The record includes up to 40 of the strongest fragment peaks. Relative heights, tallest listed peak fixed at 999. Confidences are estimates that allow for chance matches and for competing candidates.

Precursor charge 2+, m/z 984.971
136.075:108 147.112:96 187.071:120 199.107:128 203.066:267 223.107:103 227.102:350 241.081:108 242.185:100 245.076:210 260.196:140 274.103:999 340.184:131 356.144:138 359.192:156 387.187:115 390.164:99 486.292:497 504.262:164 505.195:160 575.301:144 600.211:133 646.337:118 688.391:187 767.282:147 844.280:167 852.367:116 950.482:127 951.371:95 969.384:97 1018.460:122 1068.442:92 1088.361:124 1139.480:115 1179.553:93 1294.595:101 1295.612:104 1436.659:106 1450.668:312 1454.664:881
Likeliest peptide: SDAIKPYEDFDTTPEIK
ID confidence: 0.90
Modifications: none
Elemental formula: C88H133N19O32
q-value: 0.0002
Source protein: AASS (MEDL_1587, A0A8S3PRE3)
Position in protein: 438-454
Order not fixed by the main ion series: S1-D2, P6-D9, F10-D11, P14-E15
Matched peaks:
136.075 108 imm(Y)
147.112 96 y1
187.071 120 internal DA
199.107 128 internal TP
203.066 267 b2
223.107 103 ?
227.102 350 internal PE
241.081 108 ?
242.185 100 y2-H2O
245.076 210 internal ED
260.196 140 y2
274.103 999 b3
340.184 131 internal PEI
356.144 138 ?
359.192 156 a4
387.187 115 b4
390.164 99 internal PYE
486.292 497 y4
504.262 164 ?
505.195 160 internal PYED
575.301 144 ?
600.211 133 ?
646.337 118 ?
688.391 187 y6
767.282 147 internal PYEDFD
844.280 167 ?
852.367 116 ?
950.482 127 y8
951.371 95 ?
969.384 97 ?
1018.460 122 ?
1068.442 92 ?
1088.361 124 ?
1139.480 115 ?
1179.553 93 ?
1294.595 101 ?
1295.612 104 ?
1436.659 106 y12-H2O
1450.668 312 ?
1454.664 881 y12

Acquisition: Source organism: Mytilus edulis. Sample details: material: digestive gland mitochondria; extract: phosphoprotein enrichment; treatment: hypoxia-reoxygenation (10 min anoxia, 15 min reoxygenation). Proteins were cut into peptides with trypsin. Data acquired on Q Exactive.